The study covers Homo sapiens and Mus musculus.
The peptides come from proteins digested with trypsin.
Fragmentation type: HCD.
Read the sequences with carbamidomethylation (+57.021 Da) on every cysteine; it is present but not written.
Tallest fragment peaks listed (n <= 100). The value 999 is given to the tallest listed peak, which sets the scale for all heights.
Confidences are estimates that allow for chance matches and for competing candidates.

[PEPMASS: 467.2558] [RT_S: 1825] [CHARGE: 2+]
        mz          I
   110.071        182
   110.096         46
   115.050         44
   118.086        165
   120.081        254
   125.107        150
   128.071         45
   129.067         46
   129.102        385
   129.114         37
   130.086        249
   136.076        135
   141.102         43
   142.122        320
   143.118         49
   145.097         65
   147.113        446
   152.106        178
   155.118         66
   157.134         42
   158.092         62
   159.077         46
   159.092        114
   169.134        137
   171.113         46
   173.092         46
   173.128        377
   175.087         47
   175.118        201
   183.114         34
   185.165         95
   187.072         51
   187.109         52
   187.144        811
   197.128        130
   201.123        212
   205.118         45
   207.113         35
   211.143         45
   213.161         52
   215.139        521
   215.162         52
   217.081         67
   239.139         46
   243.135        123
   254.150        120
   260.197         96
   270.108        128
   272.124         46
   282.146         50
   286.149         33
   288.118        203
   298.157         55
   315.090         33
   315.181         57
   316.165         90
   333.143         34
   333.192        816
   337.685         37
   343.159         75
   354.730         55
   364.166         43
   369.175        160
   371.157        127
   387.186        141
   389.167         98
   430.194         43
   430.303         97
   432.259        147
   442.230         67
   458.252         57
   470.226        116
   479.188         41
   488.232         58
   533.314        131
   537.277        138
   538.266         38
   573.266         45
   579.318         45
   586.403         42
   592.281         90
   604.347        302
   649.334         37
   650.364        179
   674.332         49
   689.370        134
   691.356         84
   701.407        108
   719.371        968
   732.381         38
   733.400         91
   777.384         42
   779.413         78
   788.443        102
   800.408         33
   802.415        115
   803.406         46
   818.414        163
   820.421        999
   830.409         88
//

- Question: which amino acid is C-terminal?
  Lysine, written K.

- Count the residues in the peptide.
  8 amino acid residues.

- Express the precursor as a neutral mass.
  M = (m/z − 1.00728) × 2 = 932.497 Da.

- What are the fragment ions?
  147.113 is y1, 333.192 is y2, 432.259 is y3, 533.314 is y4, 604.347 is y5, 719.371 is y6, 820.421 is y7, 215.139 is b2, 129.102 is y1-H2O, 130.086 is y1-NH3, 315.181 is y2-H2O, 316.165 is y2-NH3, 802.415 is y7-H2O, 197.128 is b2-H2O, 187.144 is a2, 458.252 is precursor-H2O^2, 145.097 is int(AT-CO), 159.077 is int(DA-CO), 173.092 is int(AT), 173.128 is int(TV-CO), 183.114 is int(TV-H2O), 187.072 is int(DA), 201.123 is int(TV), 217.081 is int(TD), 270.108 is int(TDA-H2O), 288.118 is int(TDA), 387.186 is int(DATV), 389.167 is int(TDAT), 159.092 is imm. W

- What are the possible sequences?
  LTDATVWK (99%)

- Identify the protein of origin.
  Sodium- and chloride-dependent glycine transporter 2 (SLC6A5, Q9Y345, Homo sapiens), residues 461 to 468 (not unique: other genes encoding it, 1).

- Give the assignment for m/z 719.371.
  The ion y6 gives the peak at m/z 719.371; it corresponds to the last 6 residues (DATVWK), charge 1+.